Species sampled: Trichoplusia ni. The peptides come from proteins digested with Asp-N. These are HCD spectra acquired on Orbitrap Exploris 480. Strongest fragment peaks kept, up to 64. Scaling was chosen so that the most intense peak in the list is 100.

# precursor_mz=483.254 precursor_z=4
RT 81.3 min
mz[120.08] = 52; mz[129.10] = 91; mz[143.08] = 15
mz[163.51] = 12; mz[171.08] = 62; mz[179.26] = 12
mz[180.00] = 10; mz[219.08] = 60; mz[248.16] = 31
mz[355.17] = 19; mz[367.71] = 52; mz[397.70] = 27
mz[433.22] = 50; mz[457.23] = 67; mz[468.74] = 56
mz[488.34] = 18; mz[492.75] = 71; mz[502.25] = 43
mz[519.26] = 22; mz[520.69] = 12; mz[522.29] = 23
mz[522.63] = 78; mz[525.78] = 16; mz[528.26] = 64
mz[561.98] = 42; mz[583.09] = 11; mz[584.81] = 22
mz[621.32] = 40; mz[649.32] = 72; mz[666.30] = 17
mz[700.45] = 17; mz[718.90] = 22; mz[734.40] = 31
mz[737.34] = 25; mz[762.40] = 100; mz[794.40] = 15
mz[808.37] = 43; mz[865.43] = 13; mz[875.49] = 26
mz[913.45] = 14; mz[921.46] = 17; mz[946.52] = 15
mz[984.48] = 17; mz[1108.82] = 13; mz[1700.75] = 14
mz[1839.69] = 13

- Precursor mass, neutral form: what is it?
  It comes to 1928.987 Da, via (m/z − 1.00728) × 4.

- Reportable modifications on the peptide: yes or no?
  No, nothing to report.

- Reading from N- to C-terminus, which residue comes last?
  T = threonine.

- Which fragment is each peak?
    248.16 y2
  913.45 y8
  457.23 y8++
  492.75 y9++
  528.26 y10++
  584.81 y11++
  561.98 y15+++
  502.25 b4
  649.32 b5
  762.40 b6
  875.49 b7
  946.52 b8
  519.26 y10-H2O++
  219.08 a2
  621.32 a5
  734.40 a6
  143.08 internal-AA
  120.08 immonium F

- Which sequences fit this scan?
  DMVRFLLAAGADREHKT - almost certain